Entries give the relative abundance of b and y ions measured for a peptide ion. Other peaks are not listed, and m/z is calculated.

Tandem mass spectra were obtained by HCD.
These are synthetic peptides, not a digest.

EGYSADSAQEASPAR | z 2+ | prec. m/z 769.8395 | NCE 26
{1031.475, 100%} <y10>
{343.209, 77%} <y3>
{430.241, 70%} <y4>
{916.448, 66%} <y9>
{758.379, 63%} <y7>
{1189.544, 57%} <y12>
{1102.512, 50%} <y11>
{630.321, 49%} <y6>
{829.416, 46%} <y8>
{501.278, 40%} <y5>
{350.135, 20%} <b3>
{437.167, 17%} <b4>
{187.071, 13%} <b2>
{623.231, 12%} <b6>
{175.119, 10%} <y1>
{676.807, 10%} <y13++>
{508.204, 8%} <b5>
{595.276, 8%} <y12++>
{1109.438, 7%} <b11>
{1196.470, 7%} <b12>
{781.300, 6%} <b8>
{909.358, 6%} <b9>
{1038.401, 6%} <b10>
{710.263, 5%} <b7>
{551.760, 3%} <y11++>
{705.318, 3%} <y14++>
{246.156, 2%} <y2>
{1352.608, 2%} <y13>

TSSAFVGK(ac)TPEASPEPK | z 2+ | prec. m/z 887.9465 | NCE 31
{1182.600, 100%} <y11>
{854.425, 63%} <y8>
{955.473, 44%} <y9>
{1281.668, 36%} <y12>
{470.261, 28%} <y4>
{244.166, 24%} <y2>
{557.293, 21%} <y5>
{1125.579, 14%} <y10>
{628.330, 13%} <y6>
{494.225, 12%} <b5>
{1428.737, 11%} <y13>
{347.156, 9%} <b4>
{593.293, 6%} <b6>
{189.087, 5%} <b2>
{276.119, 4%} <b3>
{757.373, 2%} <y7>
{820.420, 2%} <b8>
{1499.774, 2%} <y14>
{714.872, 1%} <y13++>

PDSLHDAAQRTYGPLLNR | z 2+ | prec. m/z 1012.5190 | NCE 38
{906.479, 100%} <y16++>
{680.378, 92%} <y12++>
{175.119, 81%} <y1>
{300.119, 38%} <b3>
{933.515, 24%} <y8>
{665.289, 19%} <b6>
{669.404, 19%} <y6>
{289.162, 11%} <y2>
{550.262, 11%} <b5>
{612.383, 11%} <y5>
{832.468, 11%} <y7>
{213.087, 8%} <b2>
{736.326, 8%} <b7>

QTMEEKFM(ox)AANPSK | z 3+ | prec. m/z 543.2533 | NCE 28
{634.303, 100%} <y11++>
{699.823, 100%} <y12++>
{569.782, 95%} <y10++>
{505.260, 48%} <y9++>
{587.315, 48%} <y6>
{331.198, 43%} <y3>
{750.347, 33%} <y13++>
{147.113, 29%} <y1>
{734.350, 24%} <y7>
{881.419, 24%} <y8>
{230.114, 14%} <b2>
{441.213, 14%} <y8++>
{445.241, 14%} <y4>
{234.145, 10%} <y2>

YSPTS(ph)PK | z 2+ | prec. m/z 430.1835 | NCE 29
{305.136, 100%} <y5++>
{609.264, 95%} <y5>
{244.166, 35%} <y2>
{251.103, 33%} <b2>
{696.296, 26%} <y6>
{512.212, 15%} <y4>
{147.113, 10%} <y1>

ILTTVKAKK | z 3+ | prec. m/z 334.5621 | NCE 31
{388.255, 100%} <y7++>
{674.456, 98%} <y6>
{474.340, 72%} <y4>
{573.408, 69%} <y5>
{147.113, 58%} <y1>
{775.504, 56%} <y7>
{346.245, 54%} <y3>
{337.732, 34%} <y6++>
{444.797, 33%} <y8++>
{275.208, 27%} <y2>
{328.721, 22%} <b6++>
{227.175, 18%} <b2>
{656.434, 12%} <b6>
{287.208, 8%} <y5++>
{237.674, 3%} <y4++>

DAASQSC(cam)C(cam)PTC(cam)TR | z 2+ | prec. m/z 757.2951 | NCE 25
{1041.391, 100%} <y8>
{634.298, 79%} <y5>
{628.744, 51%} <y10++>
{954.359, 47%} <y7>
{794.328, 45%} <y6>
{664.263, 36%} <y11++>
{258.108, 33%} <b3>
{1169.450, 28%} <y9>
{187.071, 25%} <b2>
{1256.482, 23%} <y10>
{345.140, 21%} <b4>
{585.228, 17%} <y9++>
{436.197, 14%} <y3>
{276.167, 13%} <y2>
{880.292, 13%} <b8>
{473.199, 12%} <b5>
{560.231, 12%} <b6>
{175.119, 7%} <y1>
{720.262, 6%} <b7>
{537.245, 5%} <y4>
{1327.519, 4%} <y11>
{521.199, 3%} <y8++>
{1078.393, 3%} <b10>
{699.782, 2%} <y12++>
{1339.471, 2%} <b12>

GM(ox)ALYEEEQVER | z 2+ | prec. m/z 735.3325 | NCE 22
{1081.480, 100%} <y8>
{276.101, 97%} <b3>
{389.185, 67%} <b4>
{918.416, 58%} <y7>
{205.064, 45%} <b2>
{552.249, 34%} <b5>
{789.374, 31%} <y6>
{1265.601, 27%} <y10>
{304.162, 23%} <y2>
{1194.564, 23%} <y9>
{660.331, 19%} <y5>
{403.230, 15%} <y3>
{175.119, 14%} <y1>
{531.289, 14%} <y4>
{681.291, 12%} <b6>
{633.304, 11%} <y10++>
{541.243, 6%} <y8++>
{810.334, 6%} <b7>
{1166.503, 6%} <b10>
{939.376, 4%} <b8>
{1067.435, 4%} <b9>
{597.786, 3%} <y9++>
{706.822, 3%} <y11++>
{1295.546, 3%} <b11>

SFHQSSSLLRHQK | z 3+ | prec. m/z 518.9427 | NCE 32
{660.860, 100%} <y11++>
{592.331, 84%} <y10++>
{528.301, 51%} <y9++>
{372.167, 37%} <b3>
{147.113, 22%} <y1>
{1055.596, 20%} <y9>
{640.828, 14%} <b11++>
{681.415, 14%} <y5>
{235.108, 12%} <b2>
{500.225, 12%} <b4>
{568.331, 10%} <y4>
{572.299, 10%} <b10++>
{704.858, 10%} <b12++>
{275.171, 8%} <y2>
{412.230, 8%} <y3>
{881.532, 8%} <y7>
{484.785, 6%} <y8++>
{968.564, 6%} <y8>
{761.321, 4%} <b7>
{794.500, 4%} <y6>
{1143.591, 4%} <b10>
{1183.654, 4%} <y10>
{341.211, 2%} <y5++>
{397.753, 2%} <y6++>
{587.257, 2%} <b5>
{674.289, 2%} <b6>

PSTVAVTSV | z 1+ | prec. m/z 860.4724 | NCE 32
{456.245, 100%} <b5>
{385.208, 40%} <b4>
{555.314, 37%} <b6>
{286.140, 36%} <b3>
{185.092, 10%} <b2>
{656.361, 9%} <b7>
{306.166, 7%} <y3>
{205.118, 4%} <y2>
{476.271, 2%} <y5>

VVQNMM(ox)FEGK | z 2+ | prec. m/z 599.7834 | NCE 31
{872.364, 100%} <y7>
{1000.423, 90%} <y8>
{199.144, 58%} <b2>
{204.134, 56%} <y2>
{480.245, 49%} <y4>
{758.321, 38%} <y6>
{627.281, 37%} <y5>
{333.177, 20%} <y3>
{500.715, 16%} <y8++>
{1099.491, 15%} <y9>
{327.203, 12%} <b3>
{550.249, 7%} <y9++>
{147.113, 6%} <y1>
{572.286, 6%} <b5>
{379.664, 3%} <y6++>
{441.246, 2%} <b4>

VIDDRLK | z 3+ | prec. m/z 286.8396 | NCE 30
{646.352, 100%} <y5>
{531.325, 52%} <y4>
{416.298, 24%} <y3>
{266.166, 18%} <y4++>
{323.680, 14%} <y5++>
{147.113, 11%} <y1>
{208.653, 5%} <y3++>
{260.197, 5%} <y2>

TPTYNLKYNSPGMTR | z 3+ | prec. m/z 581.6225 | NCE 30
{561.281, 100%} <y5>
{772.880, 69%} <y13++>
{548.277, 64%} <b9++>
{925.420, 49%} <y8>
{722.356, 44%} <y12++>
{762.356, 43%} <y7>
{199.108, 39%} <b2>
{648.313, 33%} <y6>
{281.144, 31%} <y5++>
{640.824, 31%} <y11++>
{464.229, 23%} <y4>
{527.261, 16%} <y9++>
{583.803, 15%} <y10++>
{821.406, 13%} <y14++>
{1053.515, 13%} <y9>
{690.346, 10%} <b6>
{175.119, 8%} <y1>
{324.660, 7%} <y6++>
{300.155, 6%} <b3>
{577.262, 6%} <b5>
{276.167, 5%} <y2>
{463.219, 4%} <b4>
{407.207, 2%} <y3>
{591.793, 2%} <b10++>
{818.441, 2%} <b7>
{1166.599, 2%} <y10>
{1280.642, 2%} <y11>